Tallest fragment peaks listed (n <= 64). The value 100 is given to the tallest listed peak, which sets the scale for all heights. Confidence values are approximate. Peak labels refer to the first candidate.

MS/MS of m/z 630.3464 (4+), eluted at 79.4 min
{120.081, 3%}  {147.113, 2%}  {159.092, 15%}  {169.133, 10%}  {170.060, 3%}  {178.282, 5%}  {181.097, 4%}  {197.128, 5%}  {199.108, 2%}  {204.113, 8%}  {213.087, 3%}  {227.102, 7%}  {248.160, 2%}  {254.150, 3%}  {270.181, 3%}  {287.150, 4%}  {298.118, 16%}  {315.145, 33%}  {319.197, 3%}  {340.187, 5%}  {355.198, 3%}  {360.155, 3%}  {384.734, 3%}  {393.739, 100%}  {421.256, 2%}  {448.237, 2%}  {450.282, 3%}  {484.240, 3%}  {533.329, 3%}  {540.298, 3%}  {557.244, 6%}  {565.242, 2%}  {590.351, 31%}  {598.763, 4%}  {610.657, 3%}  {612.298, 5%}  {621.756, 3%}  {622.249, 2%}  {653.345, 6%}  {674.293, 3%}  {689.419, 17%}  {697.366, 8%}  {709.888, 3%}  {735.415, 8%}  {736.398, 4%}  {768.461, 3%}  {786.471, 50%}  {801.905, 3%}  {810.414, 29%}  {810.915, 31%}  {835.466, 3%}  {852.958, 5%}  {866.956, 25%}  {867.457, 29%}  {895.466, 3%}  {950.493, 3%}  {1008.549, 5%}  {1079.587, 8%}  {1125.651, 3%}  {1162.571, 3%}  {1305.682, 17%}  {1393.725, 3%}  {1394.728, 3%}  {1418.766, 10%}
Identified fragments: 147.113 [y(1)]; 248.160 [y(2)]; 319.197 [y(3)]; 533.329 [y(5)]; 590.351 [y(6)]; 689.419 [y(7)]; 786.471 [y(8)]; 393.739 [y(8)^2]; 450.282 [y(9)^2]; 1125.651 [y(11)]; 735.415 [y(21)^3]; 315.145 [b(2)]; 674.293 [b(5)]; 1393.725 [b(12)]; 697.366 [b(12)^2]; 810.414 [b(14)^2]; 866.956 [b(15)^2]; 768.461 [y(8)-H2O]; 384.734 [y(8)-H2O^2]; 298.118 [b(2)-NH3]; 801.905 [b(14)-NH3^2]; 287.150 [a(2)]; 169.133 [internal-PV-CO]; 197.128 [internal-PV]; 199.108 [internal-PE-CO]; 213.087 [internal-PD]; 227.102 [internal-PE]; 254.150 [internal-PVG]; 340.187 [internal-PEL]; 355.198 [internal-PVGT]; 360.155 [internal-PDF]; 120.081 [Imm-F]; 159.092 [Imm-W]; 810.915 [b(14)^2 isotope]; 867.457 [b(15)^2 isotope]; 1394.728 [b(12) isotope]
Leading candidate: WQPDFITALHIAPELPVGTIATK (99%)
Monoisotopic mass: 2517.3631 Da
Mass error: -2.6 ppm
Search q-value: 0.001
Protein: N-acetyldiaminopimelate deacetylase (ykuR, O34916)
Protein positions: 145-167
Observed mass: 2517.356 Da
Order taken from the database: W1-Q2, P3-F5, I6-A12, P13-E14, T19-I20

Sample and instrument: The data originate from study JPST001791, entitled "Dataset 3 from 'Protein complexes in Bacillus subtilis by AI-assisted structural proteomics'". The material is from Bacillus subtilis subsp. subtilis str. 168. Conditions of this sample: strain: 168; material: cells, soluble proteome; treatment: in-cell crosslinking with DSSO; extract: crosslinked peptides enriched by cation exchange and size exclusion chromatography. Cleaved with trypsin. Measured on Orbitrap Fusion Lumos.